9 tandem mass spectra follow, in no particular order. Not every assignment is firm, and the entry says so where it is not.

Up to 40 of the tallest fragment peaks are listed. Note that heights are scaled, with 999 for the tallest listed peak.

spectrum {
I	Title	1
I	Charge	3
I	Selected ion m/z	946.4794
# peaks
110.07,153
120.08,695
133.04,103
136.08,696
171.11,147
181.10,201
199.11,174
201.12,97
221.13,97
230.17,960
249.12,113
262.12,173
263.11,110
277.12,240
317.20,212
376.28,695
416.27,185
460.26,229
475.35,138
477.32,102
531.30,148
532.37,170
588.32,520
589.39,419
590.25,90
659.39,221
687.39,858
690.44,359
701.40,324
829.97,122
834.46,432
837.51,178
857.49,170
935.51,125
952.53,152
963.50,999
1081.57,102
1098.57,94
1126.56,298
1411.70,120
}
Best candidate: [TMT6plex]-TEAGVFEYVADPTFEN[Deamidated]FTGGVK[TMT6plex] (99%)
Mods: a TMT 6/10/11-plex tag on the N-terminus, deamidation on N16 and a TMT 6/10/11-plex tag on K22; Monoisotopic mass: 2836.4213 Da; Intensity explained: 86%; Cleavages seen: 16 of 21
Matched peaks:
ion	m/z
b7	963.50
whole tag	230.17
b5	687.39
imm Y	136.08
imm F	120.08
y1	376.28
b4	588.32
b6	834.46
y4	589.39
y5	690.44
b8	1126.56
internal-FE	277.12
b2	460.26
a5	659.39
internal-PT-H2O	181.10
y6	837.51
internal-PT	199.11
y3	532.37
y7	952.53
b3	531.30
internal-VA	171.11
y2	475.35
y7-NH3	935.51
b11	1411.70
internal-TF	249.12
internal-N[Deamidated]F	263.11
y8	1081.57
internal-TF-CO	221.13
a8	1098.57
internal-PTFEN[Deamidated]	590.25

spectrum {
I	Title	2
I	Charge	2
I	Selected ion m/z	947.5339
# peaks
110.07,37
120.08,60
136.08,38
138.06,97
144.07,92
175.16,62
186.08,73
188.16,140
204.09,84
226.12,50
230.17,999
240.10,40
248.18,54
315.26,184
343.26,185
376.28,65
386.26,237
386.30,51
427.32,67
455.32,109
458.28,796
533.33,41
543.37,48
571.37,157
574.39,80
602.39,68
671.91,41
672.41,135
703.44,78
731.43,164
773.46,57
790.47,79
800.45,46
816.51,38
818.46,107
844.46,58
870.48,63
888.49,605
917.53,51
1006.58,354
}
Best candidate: unassigned

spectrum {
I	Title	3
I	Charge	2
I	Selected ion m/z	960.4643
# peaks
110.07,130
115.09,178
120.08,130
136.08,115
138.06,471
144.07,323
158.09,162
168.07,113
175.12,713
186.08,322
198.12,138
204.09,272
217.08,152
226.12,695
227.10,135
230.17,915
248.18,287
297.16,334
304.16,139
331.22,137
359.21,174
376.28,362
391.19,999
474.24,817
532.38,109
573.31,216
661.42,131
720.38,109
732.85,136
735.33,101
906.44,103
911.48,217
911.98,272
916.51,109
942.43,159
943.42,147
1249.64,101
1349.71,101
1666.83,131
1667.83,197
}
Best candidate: [TMT6plex]-Q[Deamidated]DVFGEGS[Phospho]EERK[TMT6plex] (99%)
Mods: a TMT 6/10/11-plex tag on the N-terminus, deamidation on Q1, phosphorylation on S8 and a TMT 6/10/11-plex tag on K12; Monoisotopic mass: 1918.9079 Da; Intensity explained: 38%; Cleavages seen: 8 of 11
Matched peaks:
ion	m/z
whole tag	230.17
b2	474.24
y1	376.28
p-H3PO4^2+ M+1	911.98
p-H3PO4^2+	911.48
b3	573.31
b1	359.21
internal-VFG	304.16
a1	331.22
y3	661.42
imm F	120.08
y6-H3PO4	916.51
b4	720.38
y2	532.38
b6	906.44
y9-H3PO4	1249.64

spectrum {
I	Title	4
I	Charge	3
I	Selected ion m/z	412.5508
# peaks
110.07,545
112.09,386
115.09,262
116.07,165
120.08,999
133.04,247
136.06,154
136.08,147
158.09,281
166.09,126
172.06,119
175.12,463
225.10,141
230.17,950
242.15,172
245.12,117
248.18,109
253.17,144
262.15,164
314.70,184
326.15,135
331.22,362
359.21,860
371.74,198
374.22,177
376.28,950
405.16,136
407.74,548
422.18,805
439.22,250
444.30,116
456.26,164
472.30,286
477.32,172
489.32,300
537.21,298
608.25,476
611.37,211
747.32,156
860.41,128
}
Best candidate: [TMT6plex]-ELRAN[Deamidated]C[Carbamidomethyl]SR (99%)
Mods: a TMT 6/10/11-plex tag on the N-terminus, deamidation on N5 and carbamidomethylation on C6; Monoisotopic mass: 1234.6291 Da; Intensity explained: 60%; Cleavages seen: 7 of 7
Matched peaks:
ion	m/z
whole tag	230.17
b1	359.21
y3	422.18
b5^2+	407.74
y5	608.25
y1	175.12
imm R-NH3	112.09
a1	331.22
y4	537.21
b2	472.30
y1-NH3	158.09
y7^2+	439.22
imm C(cam)	133.04
b3-NH3	611.37
b3^2+	314.70
internal-LRAN[Deamidated]	456.26
y2	262.15
y6-NH3	747.32
y3-NH3	405.16
y7-NH3	860.41
y2-NH3	245.12
a2	444.30

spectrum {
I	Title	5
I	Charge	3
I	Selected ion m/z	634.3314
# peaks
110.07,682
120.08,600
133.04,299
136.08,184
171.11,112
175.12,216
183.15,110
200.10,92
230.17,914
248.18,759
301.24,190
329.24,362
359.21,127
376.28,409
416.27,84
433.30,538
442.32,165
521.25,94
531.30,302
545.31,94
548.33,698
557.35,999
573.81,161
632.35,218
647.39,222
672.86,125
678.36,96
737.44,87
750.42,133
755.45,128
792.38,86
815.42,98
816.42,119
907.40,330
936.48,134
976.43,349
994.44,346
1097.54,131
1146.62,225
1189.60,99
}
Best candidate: [TMT6plex]-VSN[Deamidated]TC[Carbamidomethyl]DSIFVN[Deamidated]GK[TMT6plex] (99%)
Mods: a TMT 6/10/11-plex tag on the N-terminus, deamidation on N3, carbamidomethylation on C5, deamidation on N11 and a TMT 6/10/11-plex tag on K13; Monoisotopic mass: 1899.9654 Da; Intensity explained: 53%; Cleavages seen: 11 of 12
Matched peaks:
ion	m/z
whole tag	230.17
y3	548.33
imm F	120.08
y2	433.30
y1	376.28
b1	329.24
b7-H2O	976.43
b7	994.44
b6	907.40
b3	531.30
imm C(cam)	133.04
y4	647.39
b4	632.35
a1	301.24
b5	792.38
b2	416.27

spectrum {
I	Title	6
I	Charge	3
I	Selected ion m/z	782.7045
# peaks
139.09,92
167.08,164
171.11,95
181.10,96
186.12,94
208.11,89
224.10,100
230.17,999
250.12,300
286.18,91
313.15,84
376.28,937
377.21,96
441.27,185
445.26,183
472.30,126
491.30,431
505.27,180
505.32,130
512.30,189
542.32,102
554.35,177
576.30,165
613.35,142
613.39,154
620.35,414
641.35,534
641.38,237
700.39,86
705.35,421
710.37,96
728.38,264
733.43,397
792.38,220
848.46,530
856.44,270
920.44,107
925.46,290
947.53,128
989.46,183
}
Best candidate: [TMT6plex]-M[Oxidation]QAESQS[Phospho]PTNVDLEDK[TMT6plex] (95%)
Mods: a TMT 6/10/11-plex tag on the N-terminus, oxidation on M1, phosphorylation on S7 and a TMT 6/10/11-plex tag on K16; Monoisotopic mass: 2345.0864 Da; Intensity explained: 70%; Cleavages seen: 12 of 15
Matched peaks:
ion	m/z
whole tag	230.17
y1	376.28
b4-CH4SO	641.35
y5	848.46
y2	491.30
b4	705.35
y3	620.35
y4	733.43
b6-CH4SO	856.44
b5-CH4SO	728.38
b5	792.38
b3-CH4SO	512.30
b2-CH4SO	441.27
b7-H3PO4	989.46
b2	505.27
b3	576.30
y6	947.53
b6	920.44
b1	377.21
internal-PTN	313.15

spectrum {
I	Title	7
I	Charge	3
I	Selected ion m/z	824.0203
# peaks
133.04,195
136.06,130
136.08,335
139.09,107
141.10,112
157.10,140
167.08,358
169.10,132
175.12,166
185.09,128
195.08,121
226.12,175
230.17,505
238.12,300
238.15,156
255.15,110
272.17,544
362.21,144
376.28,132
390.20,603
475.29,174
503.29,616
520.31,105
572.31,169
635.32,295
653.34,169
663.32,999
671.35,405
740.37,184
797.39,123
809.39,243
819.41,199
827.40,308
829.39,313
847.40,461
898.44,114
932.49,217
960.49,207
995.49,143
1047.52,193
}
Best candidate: [TMT6plex]-C[Carbamidomethyl]IC[Carbamidomethyl]PSLSYS[Phospho]PASS[Phospho]PQSSPR (70%) or [TMT6plex]-C[Carbamidomethyl]IC[Carbamidomethyl]PSLSYS[Phospho]PASSPQSS[Phospho]PR (10%) or [TMT6plex]-C[Carbamidomethyl]IC[Carbamidomethyl]PSLSY[Phospho]SPASS[Phospho]PQSSPR (10%)
Too few site-determining ions to place the modification firmly.
Matched peaks for the leading candidate:
ion	m/z
b3	663.32
b2	503.29
b1	390.20
y2	272.17
whole tag	230.17
b5	847.40
y6	671.35
internal-PS-H2O	167.08
imm Y	136.08
b5-H2O	829.39
y8-H3PO4	827.40
a3	635.32
a6	932.49
b6	960.49
a5	819.41
imm C(cam)	133.04
b7	1047.52
y7-H3PO4	740.37
internal-PQ	226.12
a2	475.29
y6-H2O	653.34
y1	175.12
a1	362.21
y10-H3PO4	995.49
internal-PS-CO	157.10
internal-PA	169.10
internal-PS	185.09
y9-H3PO4	898.44
internal-PA-CO	141.10
y2-NH3	255.15

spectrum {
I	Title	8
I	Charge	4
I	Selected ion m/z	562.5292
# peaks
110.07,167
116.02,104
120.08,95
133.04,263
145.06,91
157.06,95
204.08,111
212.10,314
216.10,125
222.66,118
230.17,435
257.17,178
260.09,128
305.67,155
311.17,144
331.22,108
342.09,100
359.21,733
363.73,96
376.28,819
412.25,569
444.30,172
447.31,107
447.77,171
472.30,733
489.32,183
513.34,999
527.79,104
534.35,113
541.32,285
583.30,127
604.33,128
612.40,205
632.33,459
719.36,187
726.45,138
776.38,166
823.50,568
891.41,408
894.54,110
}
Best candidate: [TMT6plex]-EIC[Carbamidomethyl]SGN[Deamidated]SSQC[Carbamidomethyl]APNVHK[TMT6plex] (85%) or [TMT6plex]-EIC[Carbamidomethyl]SGNSSQ[Deamidated]C[Carbamidomethyl]APNVHK[TMT6plex] (10%)
Too few site-determining ions to place the modification firmly.
Mods: a TMT 6/10/11-plex tag on the N-terminus, carbamidomethylation on C3, deamidation on N6, carbamidomethylation on C10 and a TMT 6/10/11-plex tag on K16; Monoisotopic mass: 2246.0825 Da; Intensity explained: 86%; Cleavages seen: 13 of 15
Matched peaks for the leading candidate:
ion	m/z
y2	513.34
y1	376.28
b1	359.21
b2	472.30
y5^2+	412.25
y5	823.50
b3	632.33
whole tag	230.17
b6	891.41
internal-PN	212.10
imm C(cam)	133.04
y3	612.40
b4	719.36
y2^2+	257.17
a2	444.30
y6^2+	447.77
imm H	110.07
b5	776.38
internal-PNV	311.17
y4	726.45
internal-SGN[Deamidated]	260.09
a3	604.33
y8-NH3^2+	583.30
internal-SQ	216.10
y6	894.54
a1	331.22
y7^2+	527.79
y4^2+	363.73
internal-SG	145.06

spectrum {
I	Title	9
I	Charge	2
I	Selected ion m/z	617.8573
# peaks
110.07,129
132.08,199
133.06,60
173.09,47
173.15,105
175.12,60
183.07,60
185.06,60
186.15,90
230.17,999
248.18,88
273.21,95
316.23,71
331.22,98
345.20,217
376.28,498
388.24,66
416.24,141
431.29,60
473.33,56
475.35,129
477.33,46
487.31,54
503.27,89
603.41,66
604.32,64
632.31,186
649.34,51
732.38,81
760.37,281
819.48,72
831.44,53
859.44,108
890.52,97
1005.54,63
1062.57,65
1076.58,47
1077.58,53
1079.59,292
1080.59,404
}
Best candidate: [TMT6plex]-N[Deamidated]ASEQVK[TMT6plex] (99%)
Mods: a TMT 6/10/11-plex tag on the N-terminus, deamidation on N1 and a TMT 6/10/11-plex tag on K7; Monoisotopic mass: 1233.6971 Da; Intensity explained: 57%; Cleavages seen: 6 of 6
Matched peaks:
ion	m/z
whole tag	230.17
y1	376.28
b5	760.37
b1	345.20
b4	632.31
b2	416.24
y2	475.35
b6	859.44
y6	890.52
b3	503.27
a5	732.38
y5	819.48
y3	603.41
a2	388.24
a4	604.32
a6	831.44

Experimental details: In terms of species, the sample is from Mus musculus. The study examines signaling changes underlying beta-cell dysfunction in obese diabetic db/db mice and their recovery toward a normal phenotype when moved from a hyperglycemic to a euglycemic environment. Pancreatic islets from db/db and wild-type mice were profiled by TMT-based quantitative phosphoproteomics and sialylated N-glycopeptide proteomics. Islet proteins digested, TMT labeled, sequential TiO2 enrichment of phosphopeptides and formerly sialylated N-linked glycopeptides; LC-MS/MS on Orbitrap Fusion Lumos and Q Exactive HF.